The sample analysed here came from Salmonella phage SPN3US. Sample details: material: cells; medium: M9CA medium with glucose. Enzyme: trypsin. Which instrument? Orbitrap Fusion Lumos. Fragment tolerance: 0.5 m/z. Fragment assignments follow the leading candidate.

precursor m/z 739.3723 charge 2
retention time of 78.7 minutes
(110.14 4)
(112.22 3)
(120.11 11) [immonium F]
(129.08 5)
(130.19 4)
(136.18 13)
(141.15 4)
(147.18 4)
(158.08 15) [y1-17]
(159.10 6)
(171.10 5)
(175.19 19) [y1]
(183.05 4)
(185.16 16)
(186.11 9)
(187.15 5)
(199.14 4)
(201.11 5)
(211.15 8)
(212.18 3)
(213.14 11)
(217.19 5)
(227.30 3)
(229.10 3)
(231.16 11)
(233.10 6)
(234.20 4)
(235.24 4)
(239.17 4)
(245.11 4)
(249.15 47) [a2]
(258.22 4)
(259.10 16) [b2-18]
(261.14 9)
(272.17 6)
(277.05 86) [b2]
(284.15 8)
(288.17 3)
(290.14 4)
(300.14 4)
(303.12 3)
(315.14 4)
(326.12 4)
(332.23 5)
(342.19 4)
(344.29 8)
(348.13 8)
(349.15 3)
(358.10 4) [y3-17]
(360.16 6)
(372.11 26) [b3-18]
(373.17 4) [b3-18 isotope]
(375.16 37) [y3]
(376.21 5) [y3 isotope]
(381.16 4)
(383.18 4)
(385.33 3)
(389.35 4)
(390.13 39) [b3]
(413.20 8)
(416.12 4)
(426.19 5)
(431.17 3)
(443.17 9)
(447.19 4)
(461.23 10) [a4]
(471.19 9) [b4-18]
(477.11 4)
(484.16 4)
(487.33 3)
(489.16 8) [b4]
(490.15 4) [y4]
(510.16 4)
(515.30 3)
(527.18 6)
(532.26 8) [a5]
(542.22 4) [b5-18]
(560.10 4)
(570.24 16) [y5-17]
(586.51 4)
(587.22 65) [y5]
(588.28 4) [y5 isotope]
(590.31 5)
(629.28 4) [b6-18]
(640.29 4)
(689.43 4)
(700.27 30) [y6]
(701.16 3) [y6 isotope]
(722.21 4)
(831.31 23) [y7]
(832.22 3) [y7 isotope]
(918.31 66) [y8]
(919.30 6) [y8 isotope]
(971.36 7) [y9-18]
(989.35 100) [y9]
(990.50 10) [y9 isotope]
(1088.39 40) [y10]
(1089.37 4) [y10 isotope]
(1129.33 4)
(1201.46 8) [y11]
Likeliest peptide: EFLVASMIPDAER (99%)
Chemical formula: C65H104N16O21S
Calculated monoisotopic mass: 1476.7283 Da
Precursor error: +1.2 ppm
Explained intensity: 68%
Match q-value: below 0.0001
Neutral mass: 1476.730 Da
Residues whose order the peaks leave open: E1-F2, A11-E12